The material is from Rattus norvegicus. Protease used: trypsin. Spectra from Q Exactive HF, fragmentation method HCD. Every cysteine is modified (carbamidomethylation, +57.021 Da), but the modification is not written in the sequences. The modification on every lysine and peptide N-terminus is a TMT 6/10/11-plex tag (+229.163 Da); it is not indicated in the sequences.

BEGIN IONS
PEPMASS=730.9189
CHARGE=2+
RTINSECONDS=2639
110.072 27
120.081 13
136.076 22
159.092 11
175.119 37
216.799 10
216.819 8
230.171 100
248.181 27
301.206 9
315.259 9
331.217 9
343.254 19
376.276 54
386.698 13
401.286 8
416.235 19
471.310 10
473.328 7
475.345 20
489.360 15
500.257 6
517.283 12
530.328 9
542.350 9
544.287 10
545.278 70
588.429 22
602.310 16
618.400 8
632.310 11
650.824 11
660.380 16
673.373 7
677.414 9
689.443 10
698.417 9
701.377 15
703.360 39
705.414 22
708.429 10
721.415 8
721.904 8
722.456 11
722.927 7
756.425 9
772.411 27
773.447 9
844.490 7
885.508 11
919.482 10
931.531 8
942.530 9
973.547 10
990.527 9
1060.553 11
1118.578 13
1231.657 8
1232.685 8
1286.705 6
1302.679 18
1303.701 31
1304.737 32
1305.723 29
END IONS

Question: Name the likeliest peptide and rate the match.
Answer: LQAYPEELIR (very high)

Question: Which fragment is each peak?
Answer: imm(Y) (136.076), y1 (175.119), whole tag (230.171), a1 (315.259), b1 (343.254), y3 (401.286), b2 (471.310), y4 (530.328), b3 (542.350), a4 (677.414), b4 (705.414), p-18^2+ (721.904), y6 (756.425), y7 (919.482), y8 (990.527), b7 (1060.553), y9 (1118.578), b9 (1286.705)

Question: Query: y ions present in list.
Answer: y1, y3, y4, y6, y7, y8 and y9.

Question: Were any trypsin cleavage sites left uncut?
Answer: There are none.

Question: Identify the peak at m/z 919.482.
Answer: The ion at m/z 919.482 is y7, corresponding to the last 7 residues (YPEELIR), charge 1+.